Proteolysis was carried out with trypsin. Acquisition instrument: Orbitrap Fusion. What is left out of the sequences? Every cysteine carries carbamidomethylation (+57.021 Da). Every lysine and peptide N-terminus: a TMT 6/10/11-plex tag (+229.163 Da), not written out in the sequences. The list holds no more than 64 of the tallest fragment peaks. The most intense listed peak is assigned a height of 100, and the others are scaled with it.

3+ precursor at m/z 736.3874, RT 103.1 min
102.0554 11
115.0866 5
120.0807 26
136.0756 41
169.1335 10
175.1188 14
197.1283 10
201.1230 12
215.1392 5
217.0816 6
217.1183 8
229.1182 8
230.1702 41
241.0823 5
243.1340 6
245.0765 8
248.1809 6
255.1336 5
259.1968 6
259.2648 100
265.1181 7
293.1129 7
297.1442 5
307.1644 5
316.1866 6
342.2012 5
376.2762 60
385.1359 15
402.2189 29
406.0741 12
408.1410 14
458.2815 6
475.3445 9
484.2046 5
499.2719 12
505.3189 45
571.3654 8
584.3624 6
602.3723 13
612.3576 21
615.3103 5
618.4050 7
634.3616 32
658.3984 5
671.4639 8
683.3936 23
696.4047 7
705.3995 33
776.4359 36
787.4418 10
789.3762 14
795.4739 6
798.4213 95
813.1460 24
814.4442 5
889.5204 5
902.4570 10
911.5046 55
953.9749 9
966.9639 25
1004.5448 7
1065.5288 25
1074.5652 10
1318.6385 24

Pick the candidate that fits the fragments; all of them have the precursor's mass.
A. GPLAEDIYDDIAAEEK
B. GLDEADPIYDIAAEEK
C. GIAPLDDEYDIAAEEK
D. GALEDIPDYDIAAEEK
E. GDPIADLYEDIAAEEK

Answer: E (GDPIADLYEDIAAEEK). Tally of matched b and y ions: 8 for A, 8 for B, 9 for C, 8 for D and 15 for E.

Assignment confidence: 0.99
Peaks accounted for:
m/z 798.4213: b6
m/z 376.2762: y1
m/z 911.5046: b7
m/z 505.3189: y2
m/z 230.1702: intact tag
m/z 136.0756: Imm-Y
m/z 776.4359: y5
m/z 705.3995: y4
m/z 634.3616: y3
m/z 402.2189: b2
m/z 1318.6385: b10
m/z 683.3936: b5
m/z 612.3576: b4
m/z 408.1410: YED internal
m/z 499.2719: b3
m/z 201.1230: DL-CO internal
m/z 102.0554: Imm-E
m/z 1074.5652: b8
m/z 245.0765: ED internal
m/z 229.1182: DL internal
m/z 265.1181: YE-CO internal
m/z 293.1129: YE internal
m/z 1004.5448: y7
m/z 259.1968: a1
m/z 584.3624: a4
m/z 217.0816: ED-CO internal
m/z 889.5204: y6